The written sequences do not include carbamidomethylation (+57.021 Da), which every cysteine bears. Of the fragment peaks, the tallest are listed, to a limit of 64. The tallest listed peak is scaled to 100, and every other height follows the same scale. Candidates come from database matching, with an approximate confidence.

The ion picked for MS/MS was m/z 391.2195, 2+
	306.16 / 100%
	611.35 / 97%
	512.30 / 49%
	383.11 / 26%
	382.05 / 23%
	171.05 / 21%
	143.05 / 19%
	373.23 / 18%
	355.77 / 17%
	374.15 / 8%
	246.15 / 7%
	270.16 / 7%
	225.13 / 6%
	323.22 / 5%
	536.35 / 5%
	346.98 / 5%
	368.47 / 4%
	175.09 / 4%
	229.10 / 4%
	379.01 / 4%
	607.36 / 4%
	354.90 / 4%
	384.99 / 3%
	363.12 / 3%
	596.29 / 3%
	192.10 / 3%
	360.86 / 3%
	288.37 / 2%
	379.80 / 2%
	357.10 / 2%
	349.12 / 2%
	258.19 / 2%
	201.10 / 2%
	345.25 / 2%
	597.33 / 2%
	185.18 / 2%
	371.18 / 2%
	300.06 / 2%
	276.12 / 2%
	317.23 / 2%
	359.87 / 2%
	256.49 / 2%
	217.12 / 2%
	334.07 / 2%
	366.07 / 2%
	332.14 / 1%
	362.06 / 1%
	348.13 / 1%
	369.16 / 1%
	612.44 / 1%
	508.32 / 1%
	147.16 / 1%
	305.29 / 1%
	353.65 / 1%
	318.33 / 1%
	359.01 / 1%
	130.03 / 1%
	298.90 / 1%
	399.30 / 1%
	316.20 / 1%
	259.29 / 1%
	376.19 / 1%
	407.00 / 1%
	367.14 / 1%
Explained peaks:
m/z 175.09: y1 +R
m/z 246.15: y2 +A
m/z 383.11: y3 +H
m/z 512.30: y4 +E
m/z 611.35: y5 +V
m/z 306.16: y5^2+
m/z 355.77: y6^2+ +V
m/z 171.05: b2 +AV
m/z 270.16: b3 +V
m/z 536.35: b5 +EH
m/z 607.36: b6 +A
m/z 229.10: y2-NH3
m/z 143.05: a2
m/z 382.05: precursor-H2O^2+
m/z 612.44: y5 isotope
Best hit: AVVEHAR
How sure: 99%
Molecular formula: C33H56N12O10
Calculated mass: 780.4242 Da
Error: +0.3 ppm
Matched intensity: 75%
Cleavages seen: 6 of 6
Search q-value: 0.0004
Precursor neutral mass: 780.424 Da

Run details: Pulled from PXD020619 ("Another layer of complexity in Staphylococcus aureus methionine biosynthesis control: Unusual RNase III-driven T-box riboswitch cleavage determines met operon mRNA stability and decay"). The origin of the sample is Staphylococcus aureus subsp. aureus str. Newman. The peptides result from digestion with trypsin. Fragmentation: CID. MS2 resolution: low (0.5 m/z tolerance).